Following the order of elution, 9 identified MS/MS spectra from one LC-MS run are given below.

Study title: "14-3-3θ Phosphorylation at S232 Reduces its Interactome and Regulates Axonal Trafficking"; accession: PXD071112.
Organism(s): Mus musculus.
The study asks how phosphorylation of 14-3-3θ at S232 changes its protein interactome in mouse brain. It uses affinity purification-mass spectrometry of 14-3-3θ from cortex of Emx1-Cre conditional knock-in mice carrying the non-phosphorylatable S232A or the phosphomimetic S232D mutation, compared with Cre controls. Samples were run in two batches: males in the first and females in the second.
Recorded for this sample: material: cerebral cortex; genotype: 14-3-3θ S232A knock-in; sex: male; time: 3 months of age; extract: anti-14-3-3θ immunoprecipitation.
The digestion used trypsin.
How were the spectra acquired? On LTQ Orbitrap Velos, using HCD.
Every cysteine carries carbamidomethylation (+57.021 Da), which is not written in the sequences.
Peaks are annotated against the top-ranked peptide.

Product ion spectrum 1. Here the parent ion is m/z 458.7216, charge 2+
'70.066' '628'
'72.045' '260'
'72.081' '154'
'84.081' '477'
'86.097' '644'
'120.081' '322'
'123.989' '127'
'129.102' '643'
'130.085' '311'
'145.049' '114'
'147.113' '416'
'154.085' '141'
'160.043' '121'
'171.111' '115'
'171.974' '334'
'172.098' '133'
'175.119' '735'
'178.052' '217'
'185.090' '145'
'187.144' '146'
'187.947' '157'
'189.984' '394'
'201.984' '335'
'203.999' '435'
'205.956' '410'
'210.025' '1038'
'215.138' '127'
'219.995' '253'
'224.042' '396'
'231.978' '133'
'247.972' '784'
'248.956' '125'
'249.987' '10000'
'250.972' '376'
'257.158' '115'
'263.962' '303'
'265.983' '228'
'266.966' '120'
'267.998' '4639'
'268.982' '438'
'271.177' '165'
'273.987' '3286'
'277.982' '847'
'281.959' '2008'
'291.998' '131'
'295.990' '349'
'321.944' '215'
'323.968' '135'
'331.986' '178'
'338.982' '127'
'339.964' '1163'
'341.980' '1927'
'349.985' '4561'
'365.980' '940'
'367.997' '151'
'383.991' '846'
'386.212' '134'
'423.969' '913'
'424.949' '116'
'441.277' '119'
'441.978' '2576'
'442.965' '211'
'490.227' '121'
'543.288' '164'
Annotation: 175.119 = y1; 490.227 = y4; 215.138 = b2; 187.144 = a2; 70.066 = Imm-P; 86.097 = Imm-L/I
Peptide: ITPDEEGR, probability 85%
Order taken from the database: I1-T2, P3-D4, E5-G7

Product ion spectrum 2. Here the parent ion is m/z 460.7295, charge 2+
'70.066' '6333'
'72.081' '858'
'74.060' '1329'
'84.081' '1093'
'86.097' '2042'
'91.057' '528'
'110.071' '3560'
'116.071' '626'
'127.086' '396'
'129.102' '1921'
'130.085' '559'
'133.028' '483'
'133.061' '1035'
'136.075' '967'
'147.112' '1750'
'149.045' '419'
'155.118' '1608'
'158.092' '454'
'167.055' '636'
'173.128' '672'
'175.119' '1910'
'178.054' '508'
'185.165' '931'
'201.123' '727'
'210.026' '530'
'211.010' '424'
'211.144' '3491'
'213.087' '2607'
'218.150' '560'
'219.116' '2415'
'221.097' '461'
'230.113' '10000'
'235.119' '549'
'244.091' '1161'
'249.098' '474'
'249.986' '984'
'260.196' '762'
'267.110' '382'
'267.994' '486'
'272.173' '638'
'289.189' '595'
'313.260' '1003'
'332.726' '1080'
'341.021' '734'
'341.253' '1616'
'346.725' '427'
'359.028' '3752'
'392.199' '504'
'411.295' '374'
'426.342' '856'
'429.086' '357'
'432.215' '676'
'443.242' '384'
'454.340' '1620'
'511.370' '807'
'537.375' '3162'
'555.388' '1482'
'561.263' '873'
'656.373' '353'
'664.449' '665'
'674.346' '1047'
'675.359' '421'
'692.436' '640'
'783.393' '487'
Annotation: 175.119 = y1; 432.215 = y3; 561.263 = y4; 674.346 = y5; 158.092 = y1-NH3; 219.116 = a2; 72.081 = Imm-V; 86.097 = Imm-L/I
Peptide: M[Oxidation]VLEQER, probability 90%
Order taken from the database: M1-V2, Q5-E6

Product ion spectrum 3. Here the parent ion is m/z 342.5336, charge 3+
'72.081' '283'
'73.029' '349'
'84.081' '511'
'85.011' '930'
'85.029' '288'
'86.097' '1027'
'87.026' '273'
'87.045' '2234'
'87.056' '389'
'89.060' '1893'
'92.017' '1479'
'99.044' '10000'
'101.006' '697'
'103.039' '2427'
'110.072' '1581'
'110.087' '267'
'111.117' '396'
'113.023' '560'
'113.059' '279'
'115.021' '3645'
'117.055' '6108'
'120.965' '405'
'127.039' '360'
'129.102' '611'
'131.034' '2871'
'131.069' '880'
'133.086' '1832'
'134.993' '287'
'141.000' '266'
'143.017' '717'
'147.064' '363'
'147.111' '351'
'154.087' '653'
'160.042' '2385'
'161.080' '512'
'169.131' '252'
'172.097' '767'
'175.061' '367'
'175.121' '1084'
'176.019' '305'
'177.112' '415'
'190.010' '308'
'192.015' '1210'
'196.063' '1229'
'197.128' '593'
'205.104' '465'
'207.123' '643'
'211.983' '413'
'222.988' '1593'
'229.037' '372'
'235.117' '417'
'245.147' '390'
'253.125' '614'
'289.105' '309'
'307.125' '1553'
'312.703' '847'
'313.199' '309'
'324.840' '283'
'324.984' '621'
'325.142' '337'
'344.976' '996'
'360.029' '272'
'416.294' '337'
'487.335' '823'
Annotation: 175.121 = y1; 416.294 = y3; 487.335 = y4; 312.703 = y5^2; 87.056 = a1; 84.081 = Imm-K-NH3; 86.097 = Imm-L/I; 110.072 = Imm-H
Peptide: NSSLHALKR, probability 90%
Order taken from the database: N1-L4, L7-K8

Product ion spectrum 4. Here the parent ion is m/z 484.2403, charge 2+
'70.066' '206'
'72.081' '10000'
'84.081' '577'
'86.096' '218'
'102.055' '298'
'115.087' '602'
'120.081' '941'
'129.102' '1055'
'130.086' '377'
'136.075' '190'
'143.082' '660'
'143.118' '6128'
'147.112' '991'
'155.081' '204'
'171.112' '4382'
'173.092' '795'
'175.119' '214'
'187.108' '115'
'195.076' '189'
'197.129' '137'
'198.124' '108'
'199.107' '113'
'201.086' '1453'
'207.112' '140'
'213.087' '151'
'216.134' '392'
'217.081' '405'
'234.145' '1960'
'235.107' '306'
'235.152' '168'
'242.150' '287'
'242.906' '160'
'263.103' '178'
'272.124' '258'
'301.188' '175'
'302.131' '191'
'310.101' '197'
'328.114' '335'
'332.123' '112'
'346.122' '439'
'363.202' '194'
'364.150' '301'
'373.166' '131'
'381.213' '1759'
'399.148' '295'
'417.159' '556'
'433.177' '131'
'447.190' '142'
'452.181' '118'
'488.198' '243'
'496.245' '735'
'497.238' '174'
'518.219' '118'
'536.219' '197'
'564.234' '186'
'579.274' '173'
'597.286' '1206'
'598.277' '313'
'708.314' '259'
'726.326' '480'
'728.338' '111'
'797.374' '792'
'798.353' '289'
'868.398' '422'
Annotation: 147.112 = y1; 234.145 = y2; 381.213 = y3; 496.245 = y4; 597.286 = y5; 726.326 = y6; 797.374 = y7; 868.398 = y8; 171.112 = b2; 242.150 = b3; 129.102 = y1-H2O; 130.086 = y1-NH3; 216.134 = y2-H2O; 363.202 = y3-H2O; 579.274 = y5-H2O; 708.314 = y6-H2O; 143.118 = a2; 115.087 = int. AA-CO; 143.082 = int. AA; 173.092 = int. AE-CO; 201.086 = int. AE; 207.112 = int. FS-CO; 217.081 = int. TD; 235.107 = int. FS; 263.103 = int. DF; 272.124 = int. AAE; 328.114 = int. ETD-H2O; 346.122 = int. ETD; 364.150 = int. TDF; 417.159 = int. AETD; 72.081 = Imm-V; 84.081 = Imm-K-NH3; 102.055 = Imm-E; 120.081 = Imm-F
Peptide: VAAETDFSK, probability 99%
Order taken from the database: none

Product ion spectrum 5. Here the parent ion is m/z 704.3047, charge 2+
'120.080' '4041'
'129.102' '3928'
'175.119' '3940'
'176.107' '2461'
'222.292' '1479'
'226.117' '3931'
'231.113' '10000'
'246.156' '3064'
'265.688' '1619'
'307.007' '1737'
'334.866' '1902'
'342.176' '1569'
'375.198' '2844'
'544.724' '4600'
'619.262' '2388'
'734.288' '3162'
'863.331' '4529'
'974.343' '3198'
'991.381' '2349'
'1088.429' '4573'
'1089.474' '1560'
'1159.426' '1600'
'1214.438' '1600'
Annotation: 175.119 = y1; 246.156 = y2; 375.198 = y3; 619.262 = y5; 734.288 = y6; 863.331 = y7; 991.381 = y8; 1088.429 = y9; 544.724 = y9^2; 974.343 = y8-NH3; 231.113 = b2-H2O; 226.117 = int. PQ; 120.080 = Imm-F
Peptide: FTAPQEDEDEAR, probability 99%
Order taken from the database: F1-A3, E8-D9

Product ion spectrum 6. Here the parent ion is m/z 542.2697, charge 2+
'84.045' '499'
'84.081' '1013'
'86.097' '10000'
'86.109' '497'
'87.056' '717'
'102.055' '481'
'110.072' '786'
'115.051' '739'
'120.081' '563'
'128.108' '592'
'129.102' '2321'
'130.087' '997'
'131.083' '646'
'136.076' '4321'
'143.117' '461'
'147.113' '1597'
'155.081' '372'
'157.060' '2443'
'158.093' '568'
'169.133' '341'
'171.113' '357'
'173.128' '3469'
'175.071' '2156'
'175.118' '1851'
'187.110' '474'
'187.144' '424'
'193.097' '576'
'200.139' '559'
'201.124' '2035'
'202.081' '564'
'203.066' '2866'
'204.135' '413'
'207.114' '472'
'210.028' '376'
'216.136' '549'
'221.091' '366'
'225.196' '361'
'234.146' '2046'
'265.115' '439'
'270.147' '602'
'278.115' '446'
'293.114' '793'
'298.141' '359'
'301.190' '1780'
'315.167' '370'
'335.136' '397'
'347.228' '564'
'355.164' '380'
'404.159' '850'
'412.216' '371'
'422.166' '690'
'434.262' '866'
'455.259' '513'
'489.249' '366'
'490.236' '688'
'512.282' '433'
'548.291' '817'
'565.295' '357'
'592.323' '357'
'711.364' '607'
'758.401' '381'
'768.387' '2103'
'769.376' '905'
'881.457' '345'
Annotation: 147.113 = y1; 234.146 = y2; 347.228 = y3; 434.262 = y4; 711.364 = y6; 768.387 = y7; 881.457 = y8; 203.066 = b2; 129.102 = y1-H2O; 130.087 = y1-NH3; 216.136 = y2-H2O; 490.236 = y9-NH3^2; 298.141 = b3-H2O; 355.164 = b4-H2O; 175.071 = a2; 143.117 = int. LG-CO; 171.113 = int. LG; 173.128 = int. SL-CO; 193.097 = int. GY-CO; 201.124 = int. SL; 202.081 = int. NS; 221.091 = int. GY; 278.115 = int. YN; 315.167 = int. NSL; 335.136 = int. GYN; 422.166 = int. GYNS; 84.081 = Imm-K-NH3; 86.097 = Imm-L/I; 87.056 = Imm-N; 136.076 = Imm-Y
Peptide: SDLGYNSLSK, probability 99%
Order taken from the database: S1-D2, Y5-N6

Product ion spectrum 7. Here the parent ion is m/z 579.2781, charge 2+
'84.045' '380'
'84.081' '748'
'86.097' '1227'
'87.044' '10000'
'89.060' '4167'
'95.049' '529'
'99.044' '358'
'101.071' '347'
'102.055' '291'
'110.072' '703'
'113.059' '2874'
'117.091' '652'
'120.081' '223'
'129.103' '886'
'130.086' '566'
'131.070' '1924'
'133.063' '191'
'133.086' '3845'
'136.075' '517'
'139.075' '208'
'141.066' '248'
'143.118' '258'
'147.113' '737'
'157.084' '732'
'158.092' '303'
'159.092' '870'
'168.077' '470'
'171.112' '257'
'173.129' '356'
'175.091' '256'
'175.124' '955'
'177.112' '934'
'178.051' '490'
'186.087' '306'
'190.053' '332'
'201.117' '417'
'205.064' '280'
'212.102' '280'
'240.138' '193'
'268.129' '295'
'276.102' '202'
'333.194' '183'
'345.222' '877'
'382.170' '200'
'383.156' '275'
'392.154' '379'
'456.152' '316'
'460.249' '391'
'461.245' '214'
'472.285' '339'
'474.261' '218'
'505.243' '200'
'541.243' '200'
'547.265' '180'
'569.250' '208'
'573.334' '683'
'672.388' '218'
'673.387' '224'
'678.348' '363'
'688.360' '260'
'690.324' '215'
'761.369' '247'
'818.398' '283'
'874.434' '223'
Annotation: 147.113 = y1; 333.194 = y2; 461.245 = y4; 190.053 = b1; 456.152 = b3; 569.250 = b4; 129.103 = y1-H2O; 130.086 = y1-NH3; 392.154 = b3-CH4SO; 505.243 = b4-CH4SO; 690.324 = b6-CH4SO; 541.243 = a4; 84.045 = Imm-E-H2O; 84.081 = Imm-K-NH3; 86.097 = Imm-L/I; 101.071 = Imm-Q; 102.055 = Imm-E; 110.072 = Imm-H; 159.092 = Imm-W
Peptide: [Acetyl]-M[Oxidation]EHIQGAWK, probability 90%
Order taken from the database: E2-H3, G6-A7

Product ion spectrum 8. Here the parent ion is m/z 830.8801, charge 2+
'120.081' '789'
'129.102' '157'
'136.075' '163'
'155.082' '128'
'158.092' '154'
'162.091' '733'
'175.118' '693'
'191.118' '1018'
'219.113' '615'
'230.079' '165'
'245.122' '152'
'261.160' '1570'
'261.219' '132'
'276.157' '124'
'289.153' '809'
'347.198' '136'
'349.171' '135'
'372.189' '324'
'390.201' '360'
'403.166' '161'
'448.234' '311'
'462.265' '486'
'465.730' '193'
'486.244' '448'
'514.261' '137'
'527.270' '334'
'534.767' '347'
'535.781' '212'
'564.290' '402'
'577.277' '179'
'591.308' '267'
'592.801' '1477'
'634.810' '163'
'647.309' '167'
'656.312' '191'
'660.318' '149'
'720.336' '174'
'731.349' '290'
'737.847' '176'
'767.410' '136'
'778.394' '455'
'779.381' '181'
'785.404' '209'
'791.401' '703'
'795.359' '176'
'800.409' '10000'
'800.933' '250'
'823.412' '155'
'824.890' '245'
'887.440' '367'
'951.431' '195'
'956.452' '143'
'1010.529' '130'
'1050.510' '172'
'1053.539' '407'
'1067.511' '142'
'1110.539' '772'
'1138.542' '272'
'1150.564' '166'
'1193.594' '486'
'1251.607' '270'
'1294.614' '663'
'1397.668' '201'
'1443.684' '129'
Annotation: 276.157 = y2; 347.198 = y3; 448.234 = y4; 577.277 = y5; 795.359 = y7; 951.431 = y9; 219.113 = b2; 129.102 = y1-H2O; 660.318 = y6-CH4SO; 887.440 = y9-CH4SO; 1050.510 = y10-CH4SO; 191.118 = a2; 120.081 = Imm-F; 136.075 = Imm-Y
Peptide: AFVDNYGVAM[Oxidation]ETAEK, probability 90%
Order taken from the database: A1-F2, V3-Y6, G7-V8, A9-M10, E14-K15

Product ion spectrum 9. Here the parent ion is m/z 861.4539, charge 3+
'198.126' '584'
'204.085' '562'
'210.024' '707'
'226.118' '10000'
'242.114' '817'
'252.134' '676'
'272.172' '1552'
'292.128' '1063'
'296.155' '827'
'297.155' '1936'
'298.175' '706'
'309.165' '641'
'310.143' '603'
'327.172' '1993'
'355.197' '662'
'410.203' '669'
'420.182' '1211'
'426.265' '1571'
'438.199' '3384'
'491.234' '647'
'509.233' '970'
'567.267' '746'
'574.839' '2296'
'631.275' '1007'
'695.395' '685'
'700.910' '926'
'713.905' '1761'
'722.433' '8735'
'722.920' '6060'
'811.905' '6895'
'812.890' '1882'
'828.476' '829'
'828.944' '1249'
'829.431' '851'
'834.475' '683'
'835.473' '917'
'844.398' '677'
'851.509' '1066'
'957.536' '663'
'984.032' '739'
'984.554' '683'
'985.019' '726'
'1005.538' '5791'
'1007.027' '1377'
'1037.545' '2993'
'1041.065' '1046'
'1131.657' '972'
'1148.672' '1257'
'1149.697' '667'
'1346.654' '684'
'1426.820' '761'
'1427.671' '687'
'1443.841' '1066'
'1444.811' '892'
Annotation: 272.172 = y2; 851.509 = y7; 426.265 = y7^2; 1148.672 = y10; 574.839 = y10^2; 1443.841 = y13; 722.433 = y13^2; 1037.545 = y19^2; 310.143 = b3; 438.199 = b4; 509.233 = b5; 1131.657 = y10-NH3; 1426.820 = y13-NH3; 713.905 = y13-NH3^2; 292.128 = b3-H2O; 420.182 = b4-H2O; 491.234 = b5-H2O; 410.203 = a4; 242.114 = int. PSG; 297.155 = int. PQA; 298.175 = int. TPV; 355.197 = int. PSGL; 631.275 = int. PSGLM[Oxidation]E
Peptide: [Gln->pyro-Glu]-QTPQAPSGLM[Oxidation]EPPTPVTPVVQRPR, probability 90%
Order taken from the database: Q1-P3, P6-E11, P12-T14, P15-T17, P18-R22, P23-R24